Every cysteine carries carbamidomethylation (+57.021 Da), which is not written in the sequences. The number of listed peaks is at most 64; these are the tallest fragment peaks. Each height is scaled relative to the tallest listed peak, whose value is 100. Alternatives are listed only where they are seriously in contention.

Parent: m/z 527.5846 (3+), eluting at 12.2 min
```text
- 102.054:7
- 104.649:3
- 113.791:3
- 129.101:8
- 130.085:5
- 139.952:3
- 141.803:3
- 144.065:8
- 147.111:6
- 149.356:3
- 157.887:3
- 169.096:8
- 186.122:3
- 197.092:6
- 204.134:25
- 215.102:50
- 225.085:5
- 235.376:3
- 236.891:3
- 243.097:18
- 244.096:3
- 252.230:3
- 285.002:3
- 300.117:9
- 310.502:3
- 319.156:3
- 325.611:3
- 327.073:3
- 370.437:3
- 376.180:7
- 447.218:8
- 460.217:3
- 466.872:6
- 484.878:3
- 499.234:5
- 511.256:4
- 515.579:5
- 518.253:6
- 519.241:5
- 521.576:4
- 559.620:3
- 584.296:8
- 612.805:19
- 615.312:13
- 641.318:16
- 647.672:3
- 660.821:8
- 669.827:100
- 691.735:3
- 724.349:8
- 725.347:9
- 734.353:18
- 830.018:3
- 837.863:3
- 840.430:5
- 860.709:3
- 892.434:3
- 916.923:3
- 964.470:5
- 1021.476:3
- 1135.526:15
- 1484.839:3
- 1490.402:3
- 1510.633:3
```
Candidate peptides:
  (+42.01)-AEGGGGGGRPGAPAAGDGK [99%]
Chemical formula: C63H101N23O25; Monoisotopic mass: 1579.7339 Da; Precursor mass error: -1.2 ppm; Cleavages seen: 13 of 18; From protein: Heterogeneous nuclear ribonucleoprotein U (HNRNPU, Q00839); Residues whose order the peaks leave open: G6-R9, P10-A12
Fragment matches:
669.827  y17^2
215.102  a2
204.134  y2
612.805  y15^2
734.353  y18^2
243.097  b2
641.318  y16^2
615.312  y7
725.347  y9-H2O
300.117  b3
169.096  internal AP
660.821  y17-H2O^2
129.101  y1-H2O
584.296  y14^2
447.218  y5
376.180  y4
102.054  imm E
518.253  y6
147.111  y1
130.085  y1-NH3
225.085  b2-H2O
840.430  y10
521.576  prec-H2O^3
319.156  y3
186.122  y2-H2O

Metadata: The sample is from Homo sapiens. Digestion of the proteins employed trypsin. Fragment ions were generated by HCD.